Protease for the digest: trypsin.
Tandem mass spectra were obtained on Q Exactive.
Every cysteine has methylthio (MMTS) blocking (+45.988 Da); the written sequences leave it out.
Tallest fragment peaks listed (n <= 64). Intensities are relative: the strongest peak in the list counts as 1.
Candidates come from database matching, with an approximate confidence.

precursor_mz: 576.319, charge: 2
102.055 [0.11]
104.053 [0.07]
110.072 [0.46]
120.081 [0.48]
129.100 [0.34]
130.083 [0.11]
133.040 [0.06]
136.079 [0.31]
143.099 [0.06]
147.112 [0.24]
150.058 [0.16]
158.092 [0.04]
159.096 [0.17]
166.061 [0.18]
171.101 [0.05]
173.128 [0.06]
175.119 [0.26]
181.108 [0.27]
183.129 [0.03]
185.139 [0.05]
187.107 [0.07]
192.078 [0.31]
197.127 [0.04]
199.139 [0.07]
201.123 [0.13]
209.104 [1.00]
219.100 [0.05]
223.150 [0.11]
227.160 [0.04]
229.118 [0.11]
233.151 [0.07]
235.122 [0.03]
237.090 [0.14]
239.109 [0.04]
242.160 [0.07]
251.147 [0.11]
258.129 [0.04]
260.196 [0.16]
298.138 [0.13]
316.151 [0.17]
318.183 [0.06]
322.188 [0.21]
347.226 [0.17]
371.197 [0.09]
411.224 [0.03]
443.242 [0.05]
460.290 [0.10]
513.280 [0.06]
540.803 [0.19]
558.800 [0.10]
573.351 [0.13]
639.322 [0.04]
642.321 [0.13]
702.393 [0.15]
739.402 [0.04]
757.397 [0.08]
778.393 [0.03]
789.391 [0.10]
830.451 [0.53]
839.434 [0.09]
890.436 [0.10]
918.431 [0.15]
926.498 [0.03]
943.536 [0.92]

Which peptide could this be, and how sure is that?
AHLQELWVR [very high, 99%]

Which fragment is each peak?
102.055 imm(E), 110.072 imm(H), 158.092 y1-NH3, 175.119 y1, 181.108 a2, 209.104 b2, 322.188 b3, 443.242 y3-NH3, 540.803 y8²⁺, 573.351 y4, 702.393 y5, 830.451 y6, 943.536 y7

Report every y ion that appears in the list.
y1, y4, y5, y6, y7 and y8.

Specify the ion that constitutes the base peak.
At m/z 209.104: b2, corresponding to the first 2 residues (AH), charge 1+.